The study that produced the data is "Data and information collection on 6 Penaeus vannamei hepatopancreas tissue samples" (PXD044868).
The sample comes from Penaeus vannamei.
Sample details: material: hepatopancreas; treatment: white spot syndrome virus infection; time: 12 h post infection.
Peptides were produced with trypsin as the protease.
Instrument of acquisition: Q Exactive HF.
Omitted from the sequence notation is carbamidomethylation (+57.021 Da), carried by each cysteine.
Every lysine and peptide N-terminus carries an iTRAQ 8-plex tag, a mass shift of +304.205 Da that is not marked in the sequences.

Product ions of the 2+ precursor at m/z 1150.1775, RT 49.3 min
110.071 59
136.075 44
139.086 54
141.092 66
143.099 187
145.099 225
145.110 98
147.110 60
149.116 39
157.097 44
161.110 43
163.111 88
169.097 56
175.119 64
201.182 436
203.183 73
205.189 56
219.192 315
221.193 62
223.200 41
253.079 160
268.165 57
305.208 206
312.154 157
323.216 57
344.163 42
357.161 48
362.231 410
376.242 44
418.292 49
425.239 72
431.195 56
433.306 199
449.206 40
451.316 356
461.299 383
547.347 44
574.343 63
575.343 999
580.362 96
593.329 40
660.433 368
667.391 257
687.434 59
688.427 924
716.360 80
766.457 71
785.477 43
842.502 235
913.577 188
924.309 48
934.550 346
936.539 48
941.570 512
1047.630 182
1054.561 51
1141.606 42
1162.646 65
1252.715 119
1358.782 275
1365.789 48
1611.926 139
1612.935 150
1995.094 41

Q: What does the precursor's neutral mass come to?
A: 2298.340 Da, the result of (m/z minus 1.00728) times 2.

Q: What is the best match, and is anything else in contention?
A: GVNLPGVPVDLPAVSEK
Certainty: 0.99

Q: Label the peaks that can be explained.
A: 157.097 is internal GV, 169.097 is internal PA, 268.165 is internal LPG, 305.208 is whole tag, 312.154 is internal PVD, 362.231 is b1, 425.239 is internal PVDL, 433.306 is a2, 451.316 is y1, 461.299 is b2, 547.347 is a3, 575.343 is b3, 580.362 is y2, 593.329 is internal PVDLPA, 660.433 is a4, 667.391 is y3, 688.427 is b4, 766.457 is y4, 785.477 is b5, 842.502 is b6, 913.577 is a7, 934.550 is y6, 941.570 is b7, 1047.630 is y7, 1162.646 is y8, 1252.715 is b10, 1358.782 is y10, 1365.789 is b11, 1611.926 is y13, 1612.935 is y13 M+1

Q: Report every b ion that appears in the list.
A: b1, b2, b3, b4, b5, b6, b7, b10 and b11.